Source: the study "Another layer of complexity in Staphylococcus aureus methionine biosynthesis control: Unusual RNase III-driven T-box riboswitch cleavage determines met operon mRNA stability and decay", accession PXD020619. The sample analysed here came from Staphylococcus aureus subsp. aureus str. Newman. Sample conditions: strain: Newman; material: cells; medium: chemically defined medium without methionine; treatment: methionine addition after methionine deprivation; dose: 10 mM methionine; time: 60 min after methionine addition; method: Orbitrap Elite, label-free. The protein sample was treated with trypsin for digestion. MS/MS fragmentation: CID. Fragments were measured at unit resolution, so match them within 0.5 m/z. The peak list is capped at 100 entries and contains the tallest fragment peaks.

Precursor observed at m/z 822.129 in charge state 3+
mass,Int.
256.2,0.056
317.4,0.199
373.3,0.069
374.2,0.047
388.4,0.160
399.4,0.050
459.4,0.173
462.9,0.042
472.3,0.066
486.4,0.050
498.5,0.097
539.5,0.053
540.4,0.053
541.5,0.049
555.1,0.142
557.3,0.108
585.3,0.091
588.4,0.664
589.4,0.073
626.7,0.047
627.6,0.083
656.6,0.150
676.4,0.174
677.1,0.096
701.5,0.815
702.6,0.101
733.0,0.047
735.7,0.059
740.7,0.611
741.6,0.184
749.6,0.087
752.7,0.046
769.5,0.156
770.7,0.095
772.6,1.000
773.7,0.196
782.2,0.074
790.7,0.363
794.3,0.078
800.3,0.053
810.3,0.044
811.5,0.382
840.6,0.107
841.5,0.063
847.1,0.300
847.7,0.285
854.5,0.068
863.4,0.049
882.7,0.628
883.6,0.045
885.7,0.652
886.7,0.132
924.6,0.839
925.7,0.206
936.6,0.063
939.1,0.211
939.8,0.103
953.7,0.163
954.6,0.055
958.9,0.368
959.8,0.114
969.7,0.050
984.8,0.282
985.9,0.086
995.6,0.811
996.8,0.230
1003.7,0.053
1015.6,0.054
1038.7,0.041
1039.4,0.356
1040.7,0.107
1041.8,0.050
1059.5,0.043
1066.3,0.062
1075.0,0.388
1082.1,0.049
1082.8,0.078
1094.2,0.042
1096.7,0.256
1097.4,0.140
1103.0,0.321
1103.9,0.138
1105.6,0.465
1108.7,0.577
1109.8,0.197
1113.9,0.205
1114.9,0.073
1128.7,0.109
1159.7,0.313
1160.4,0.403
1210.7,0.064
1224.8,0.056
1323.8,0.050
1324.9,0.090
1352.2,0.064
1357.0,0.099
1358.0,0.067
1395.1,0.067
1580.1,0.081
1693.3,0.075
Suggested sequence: [Carbamidomethyl]-VVQDQIALAINEEVLALEAAGIK
Probability correct: 0.55
Close rivals: VVQD[Carbamidomethyl]QIALAINEEVLALEAAGIK (prob. 0.05)
Positional isomers that this scan does not fully resolve.
Observed mass: 2463.365 Da
Peak annotations for the leading candidate:
- b_2, 256.2
- y_3, 317.4
- y_4, 388.4
- y_5, 459.4
- b_9++, 498.5
- b_10++, 555.1
- y_11++, 557.3
- y_6, 588.4
- y_6 isotope, 589.4
- b_12++, 676.4
- y_7, 701.5
- y_7 isotope, 702.6
- y_14++, 735.7
- b_6 or b_13++, 740.7
- y_8, 772.6
- y_8 isotope, 773.7
- b_14++, 790.7
- b_7, 811.5
- b_15++, 847.1
- b_16++, 882.7
- y_9, 885.7
- y_9 isotope, 886.7
- b_8, 924.6
- b_8 isotope, 925.7
- b_17++, 939.1
- y_10, 984.8
- y_10 isotope, 985.9
- b_9, 995.6
- b_9 isotope, 996.8
- b_18++, 1003.7
- b_19++, 1039.4
- b_20++, 1075.0
- b_21-H2O++, 1094.2
- b_21++, 1103.0
- y_21++, 1105.6
- b_10, 1108.7
- b_10 isotope, 1109.8
- y_11, 1113.9
- y_11 isotope, 1114.9
- b_22++, 1159.7
- y_12-H2O, 1224.8
- y_13, 1357.0
- y_13 isotope, 1358.0
- b_14, 1580.1